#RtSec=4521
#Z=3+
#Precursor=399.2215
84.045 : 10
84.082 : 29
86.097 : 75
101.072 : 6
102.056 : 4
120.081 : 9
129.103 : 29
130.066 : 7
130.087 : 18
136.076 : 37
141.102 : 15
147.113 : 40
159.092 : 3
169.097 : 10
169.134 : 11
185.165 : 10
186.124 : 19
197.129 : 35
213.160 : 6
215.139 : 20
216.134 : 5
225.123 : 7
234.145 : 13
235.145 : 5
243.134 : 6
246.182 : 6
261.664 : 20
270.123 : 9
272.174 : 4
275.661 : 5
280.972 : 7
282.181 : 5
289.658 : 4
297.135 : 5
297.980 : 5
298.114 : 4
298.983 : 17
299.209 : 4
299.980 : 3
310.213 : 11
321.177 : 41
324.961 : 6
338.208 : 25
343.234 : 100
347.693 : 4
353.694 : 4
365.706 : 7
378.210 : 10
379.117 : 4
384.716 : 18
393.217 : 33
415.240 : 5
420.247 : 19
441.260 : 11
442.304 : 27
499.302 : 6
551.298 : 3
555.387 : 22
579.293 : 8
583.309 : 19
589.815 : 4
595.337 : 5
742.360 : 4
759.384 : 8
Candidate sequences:
- QWLK(cam)YVSSK (good)
Modifications: carbamidomethylation on K4 | Precursor error: +2.5 ppm | Explained intensity: 45% | Backbone bonds with an ion: 7 of 8 | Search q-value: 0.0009 | Source protein: 5'-3' exoribonuclease 1 (XRN1, P22147) | Protein positions: 1096-1104 | Precursor neutral mass: 1194.643 Da | Order taken from the database: Q1-W2
Peak annotations: 147.113 -> y(1)+, 234.145 -> y(2)+, 321.177 -> y(3)+, 420.247 -> y(4)+, 583.309 -> y(5)+, 384.716 -> y(6)++, 441.260 -> y(7)++, 129.103 -> y(1)-H2O+, 130.087 -> y(1)-NH3+, 216.134 -> y(2)-H2O+, 297.135 -> b(2)-H2O+, 595.337 -> b(4)-H2O+, 759.384 -> b(5)-NH3+, 101.072 -> a(1)+, 393.217 -> precursor-H2O+++, 84.045 -> immonium Q-NH3, 84.082 -> immonium K-NH3, 86.097 -> immonium L/I, 136.076 -> immonium Y, 159.092 -> immonium W

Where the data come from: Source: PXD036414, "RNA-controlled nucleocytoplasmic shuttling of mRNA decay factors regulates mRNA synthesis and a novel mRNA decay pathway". The specimen is from Saccharomyces cerevisiae. For digestion, trypsin was used. Spectra were acquired by HCD fragmentation; the instrument was Q Exactive.